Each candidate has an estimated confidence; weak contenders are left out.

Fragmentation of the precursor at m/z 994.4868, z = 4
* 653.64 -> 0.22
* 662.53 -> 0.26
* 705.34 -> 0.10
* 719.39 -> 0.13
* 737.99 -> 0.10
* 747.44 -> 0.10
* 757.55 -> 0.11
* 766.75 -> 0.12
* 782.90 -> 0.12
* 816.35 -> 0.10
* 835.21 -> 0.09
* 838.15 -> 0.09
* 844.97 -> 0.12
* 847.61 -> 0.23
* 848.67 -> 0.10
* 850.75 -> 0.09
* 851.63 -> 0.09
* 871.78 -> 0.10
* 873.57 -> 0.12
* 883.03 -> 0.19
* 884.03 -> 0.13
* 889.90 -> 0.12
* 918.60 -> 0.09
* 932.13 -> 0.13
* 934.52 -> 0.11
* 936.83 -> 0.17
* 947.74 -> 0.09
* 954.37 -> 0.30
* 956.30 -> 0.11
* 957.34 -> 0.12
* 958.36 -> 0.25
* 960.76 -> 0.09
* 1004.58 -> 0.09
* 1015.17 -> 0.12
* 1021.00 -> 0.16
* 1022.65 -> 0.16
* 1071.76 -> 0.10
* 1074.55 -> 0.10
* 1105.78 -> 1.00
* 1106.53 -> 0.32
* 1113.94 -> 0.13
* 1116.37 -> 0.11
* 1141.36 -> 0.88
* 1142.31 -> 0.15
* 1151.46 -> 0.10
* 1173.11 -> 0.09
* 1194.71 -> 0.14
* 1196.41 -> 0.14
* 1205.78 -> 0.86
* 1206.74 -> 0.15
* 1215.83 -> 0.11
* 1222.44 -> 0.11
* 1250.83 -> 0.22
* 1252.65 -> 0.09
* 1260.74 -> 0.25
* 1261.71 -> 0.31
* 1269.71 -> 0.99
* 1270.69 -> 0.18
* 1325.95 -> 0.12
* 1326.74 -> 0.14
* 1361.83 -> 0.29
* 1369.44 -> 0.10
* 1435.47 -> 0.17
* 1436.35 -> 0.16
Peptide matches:
* TDLRFQSSAVM[+15.9949]ALQEACEAYLVGLFEDTNLCAIHAK with an M+1 precursor: 0.85
Source protein: Histone H3.1 (H3C1, P68431)
Position in protein: 81-116
Taxon: Homo sapiens
Labelled peaks:
* 653.64 -> 0.22 <?>
* 662.53 -> 0.26 <b12++>
* 705.34 -> 0.10 <?>
* 719.39 -> 0.13 <?>
* 737.99 -> 0.10 <?>
* 747.44 -> 0.10 <?>
* 757.55 -> 0.11 <?>
* 766.75 -> 0.12 <?>
* 782.90 -> 0.12 <?>
* 816.35 -> 0.10 <?>
* 835.21 -> 0.09 <?>
* 838.15 -> 0.09 <?>
* 844.97 -> 0.12 <?>
* 847.61 -> 0.23 <b15++>
* 848.67 -> 0.10 <?>
* 850.75 -> 0.09 <?>
* 851.63 -> 0.09 <?>
* 871.78 -> 0.10 <?>
* 873.57 -> 0.12 <?>
* 883.03 -> 0.19 <b16++>
* 884.03 -> 0.13 <?>
* 889.90 -> 0.12 <?>
* 918.60 -> 0.09 <b8-NH3>
* 932.13 -> 0.13 <?>
* 934.52 -> 0.11 <?>
* 936.83 -> 0.17 <?>
* 947.74 -> 0.09 <?>
* 954.37 -> 0.30 <?>
* 956.30 -> 0.11 <?>
* 957.34 -> 0.12 <?>
* 958.36 -> 0.25 <?>
* 960.76 -> 0.09 <?>
* 1004.58 -> 0.09 <?>
* 1015.17 -> 0.12 <?>
* 1021.00 -> 0.16 <?>
* 1022.65 -> 0.16 <?>
* 1071.76 -> 0.10 <?>
* 1074.55 -> 0.10 <?>
* 1105.78 -> 1.00 <b10 or y20++>
* 1106.53 -> 0.32 <?>
* 1113.94 -> 0.13 <?>
* 1116.37 -> 0.11 <b20++>
* 1141.36 -> 0.88 <y21++>
* 1142.31 -> 0.15 <?>
* 1151.46 -> 0.10 <?>
* 1173.11 -> 0.09 <?>
* 1194.71 -> 0.14 <?>
* 1196.41 -> 0.14 <?>
* 1205.78 -> 0.86 <y22++>
* 1206.74 -> 0.15 <?>
* 1215.83 -> 0.11 <?>
* 1222.44 -> 0.11 <b22++>
* 1250.83 -> 0.22 <b23++>
* 1252.65 -> 0.09 <b11>
* 1260.74 -> 0.25 <?>
* 1261.71 -> 0.31 <?>
* 1269.71 -> 0.99 <y23++>
* 1270.69 -> 0.18 <?>
* 1325.95 -> 0.12 <?>
* 1326.74 -> 0.14 <?>
* 1361.83 -> 0.29 <y12 or y25++>
* 1369.44 -> 0.10 <?>
* 1435.47 -> 0.17 <y26++>
* 1436.35 -> 0.16 <?>

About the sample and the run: Derived from Homo sapiens. The sample: material: cancer cells. Protease used: trypsin. Which instrument and fragmentation? LTQ Orbitrap Velos and CID. Fragment m/z values are accurate only to about 0.5.